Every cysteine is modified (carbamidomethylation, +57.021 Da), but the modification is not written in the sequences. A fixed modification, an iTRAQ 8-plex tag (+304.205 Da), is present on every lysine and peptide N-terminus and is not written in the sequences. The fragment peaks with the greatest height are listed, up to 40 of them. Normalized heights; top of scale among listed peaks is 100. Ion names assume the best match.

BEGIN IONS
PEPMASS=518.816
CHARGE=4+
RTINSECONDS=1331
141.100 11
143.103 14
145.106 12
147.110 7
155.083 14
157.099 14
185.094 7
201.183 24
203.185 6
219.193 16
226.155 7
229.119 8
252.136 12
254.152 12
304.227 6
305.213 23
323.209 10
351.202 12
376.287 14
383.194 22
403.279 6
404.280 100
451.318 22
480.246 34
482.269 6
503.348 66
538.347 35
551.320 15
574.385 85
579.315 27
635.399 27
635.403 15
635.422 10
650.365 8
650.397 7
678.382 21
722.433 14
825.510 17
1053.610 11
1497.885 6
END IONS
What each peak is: 451.318 is y(1) +K; 538.347 is y(2) +S; 635.403 is y(3) +P; 722.433 is y(4) +S; 404.280 is b(1) +V; 503.348 is b(2) +V; 574.385 is b(3) +A; 825.510 is b(6) +PPG; 376.287 is a(1); 229.119 is VE internal; 252.136 is PPG internal; 351.202 is PPGV internal; 383.194 is PGVE internal; 480.246 is PPGVE internal; 579.315 is PPGVEV internal; 305.213 is tag ion
Putative peptide: VVAPPGVEVVVSPSK
Estimated probability: 99%
Runners-up: none
Modifications: only the fixed ones; Bond coverage: 8 of 14; Measured neutral mass: 2071.235 Da

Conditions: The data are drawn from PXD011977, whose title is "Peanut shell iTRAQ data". Species of origin: Arachis hypogaea. The sample: run type: fraction series; material: shell; extract: high-pH reversed-phase peptide fraction; itraq channels: mixed treatment conditions. Enzyme used for proteolysis: trypsin. Acquisition instrument: TripleTOF 5600.